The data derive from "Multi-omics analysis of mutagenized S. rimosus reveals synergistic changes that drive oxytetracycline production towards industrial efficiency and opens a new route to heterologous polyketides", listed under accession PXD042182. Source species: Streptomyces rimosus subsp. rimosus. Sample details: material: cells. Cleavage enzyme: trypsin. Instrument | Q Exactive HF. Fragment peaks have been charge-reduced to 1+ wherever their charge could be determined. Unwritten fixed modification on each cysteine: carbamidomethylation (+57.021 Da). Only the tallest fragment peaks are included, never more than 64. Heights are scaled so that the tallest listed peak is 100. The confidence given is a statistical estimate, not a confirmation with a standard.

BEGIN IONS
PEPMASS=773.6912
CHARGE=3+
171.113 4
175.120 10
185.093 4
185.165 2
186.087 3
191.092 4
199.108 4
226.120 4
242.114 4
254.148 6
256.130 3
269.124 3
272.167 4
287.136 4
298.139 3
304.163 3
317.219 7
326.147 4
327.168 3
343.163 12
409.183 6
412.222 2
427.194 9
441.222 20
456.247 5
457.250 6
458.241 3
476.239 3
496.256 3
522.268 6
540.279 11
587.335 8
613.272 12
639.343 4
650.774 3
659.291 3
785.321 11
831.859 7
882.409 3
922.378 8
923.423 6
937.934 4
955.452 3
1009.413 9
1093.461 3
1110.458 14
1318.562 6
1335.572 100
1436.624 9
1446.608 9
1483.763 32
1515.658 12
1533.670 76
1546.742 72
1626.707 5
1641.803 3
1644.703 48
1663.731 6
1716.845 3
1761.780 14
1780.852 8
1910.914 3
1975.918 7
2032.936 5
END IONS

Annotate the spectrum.
175.120 [y1]; 304.163 [y2]; 441.222 [y3]; 613.272 [y5]; 785.321 [y7]; 922.378 [y8]; 1009.413 [y9]; 1110.458 [y10]; 1335.572 [y12]; 1436.624 [y13]; 1533.670 [y14]; 831.859 [y15^2]; 1761.780 [y16]; 937.934 [y17^2]; 1975.918 [y18]; 2032.936 [y19]; 186.087 [b3]; 287.136 [b4]; 882.409 [b19^2]; 659.291 [y12-H2O^2]; 1515.658 [y14-H2O]; 1644.703 [y15-H2O]; 269.124 [b4-H2O]; 326.147 [b5-H2O]; 427.194 [b6-H2O]; 540.279 [b7-H2O]; 639.343 [b8-H2O]; 171.113 [PT-CO internal]; 199.108 [PT internal]; 226.120 [PQ internal]; 327.168 [TPQ internal]

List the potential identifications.
1. GAGTGTLVEPTPQTSHGDGDHER (confidence 0.99)

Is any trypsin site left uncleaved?
Missed sites: 0.

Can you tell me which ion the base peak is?
The signal at m/z 1335.572 corresponds to y12, namely the last 12 residues (PQTSHGDGDHER), charge 1+.

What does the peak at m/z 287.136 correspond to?
The m/z 287.136 peak is b4, meaning the first 4 residues (GAGT), charge 1+.

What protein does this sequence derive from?
DUF3039 domain-containing protein (SRIMR7_25500, A0ABY3ZAN3), residues 9 to 31.